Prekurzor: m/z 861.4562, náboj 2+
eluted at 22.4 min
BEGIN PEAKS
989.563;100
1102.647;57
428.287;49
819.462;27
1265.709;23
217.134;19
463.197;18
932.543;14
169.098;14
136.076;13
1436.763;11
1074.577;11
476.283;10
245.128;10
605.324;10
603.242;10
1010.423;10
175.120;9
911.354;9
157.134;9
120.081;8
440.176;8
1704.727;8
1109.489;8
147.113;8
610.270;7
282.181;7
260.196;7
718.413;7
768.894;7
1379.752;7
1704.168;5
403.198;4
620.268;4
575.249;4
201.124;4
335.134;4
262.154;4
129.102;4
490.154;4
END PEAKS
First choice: GDIGNYLGLTIETISR
Probability correct: 0.99
Runners-up: none close
PTMs: none; Formula: C75H124N20O26; Monoisotopic mass: 1720.8996 Da; Matched intensity: 60%; Bond coverage: 12 of 15; Precursor neutral mass: 1720.898 Da; Stretches of unproven order: G1-I3, T13-I14
Interpreted peaks:
BEGIN PEAKS
989.563;100 [y9]
1102.647;57 [y10]
428.287;49 [?]
819.462;27 [y7]
1265.709;23 [y11]
217.134;19 [?]
463.197;18 [?]
932.543;14 [y8]
169.098;14 [?]
136.076;13 [Imm-Y]
1436.763;11 [y13]
1074.577;11 [?]
476.283;10 [y4]
245.128;10 [y2-17]
605.324;10 [y5]
603.242;10 [b6-17]
1010.423;10 [?]
175.120;9 [y1]
911.354;9 [?]
157.134;9 [?]
120.081;8 [?]
440.176;8 [b5-17]
1704.727;8 [?]
1109.489;8 [?]
147.113;8 [?]
610.270;7 [?]
282.181;7 [?]
260.196;7 [?]
718.413;7 [y6]
768.894;7 [?]
1379.752;7 [y12]
1704.168;5 [?]
403.198;4 [?]
620.268;4 [b6]
575.249;4 [?]
201.124;4 [internal-IS]
335.134;4 [internal-GNY]
262.154;4 [y2]
129.102;4 [?]
490.154;4 [?]
END PEAKS

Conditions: Sample details: organism: Anoplocephala perfoliata; material: excretory-secretory products (culture supernatant of adult worms); medium: supplemented DMEM; time: 5 h in vitro maintenance. The protease used was trypsin. Analysis was carried out on Q Exactive HF.